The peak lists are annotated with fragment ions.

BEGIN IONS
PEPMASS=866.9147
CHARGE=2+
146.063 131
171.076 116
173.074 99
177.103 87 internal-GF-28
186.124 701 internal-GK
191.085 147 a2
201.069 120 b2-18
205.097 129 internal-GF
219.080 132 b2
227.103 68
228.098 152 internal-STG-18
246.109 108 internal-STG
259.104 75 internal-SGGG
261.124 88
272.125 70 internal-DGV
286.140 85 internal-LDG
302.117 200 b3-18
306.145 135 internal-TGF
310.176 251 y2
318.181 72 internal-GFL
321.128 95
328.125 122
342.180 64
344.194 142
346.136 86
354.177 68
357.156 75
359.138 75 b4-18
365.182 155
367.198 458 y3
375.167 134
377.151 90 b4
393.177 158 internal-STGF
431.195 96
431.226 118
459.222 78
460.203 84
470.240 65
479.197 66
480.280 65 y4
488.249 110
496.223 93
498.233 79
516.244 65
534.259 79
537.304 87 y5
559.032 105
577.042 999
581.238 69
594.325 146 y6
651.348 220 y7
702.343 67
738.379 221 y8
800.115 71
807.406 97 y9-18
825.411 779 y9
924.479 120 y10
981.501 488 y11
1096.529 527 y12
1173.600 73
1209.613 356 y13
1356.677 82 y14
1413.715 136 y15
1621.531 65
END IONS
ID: MSTGFLDGVSSGGGIGKY
Estimated confidence: 99%
Calculated mass: 1731.8138 Da
Precursor error: +0.6 ppm
Explained intensity: 63%
Bonds covered: 15 of 17
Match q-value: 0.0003
Protein match: Dimethylglycine dehydrogenase, mitochondrial (CELE_Y37E3.17, A0A486WWC6)
Residues: 378-395

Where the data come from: The origin of the sample is Caenorhabditis elegans. Sample conditions: strain: syp-4::ha(ie29); gfp::cosa-1(meIs8); genotype: HA-tagged SYP-4, GFP-tagged COSA-1; material: meiotic nuclei from germline; time: young adult (48 hours after L1); medium: peptone-enriched nematode growth medium with E. coli OP50; treatment: bait: anti-HA antibody (SYP-4::HA); extract: anti-HA immunoprecipitation, in-gel digestion. The digest was prepared with chymotrypsin.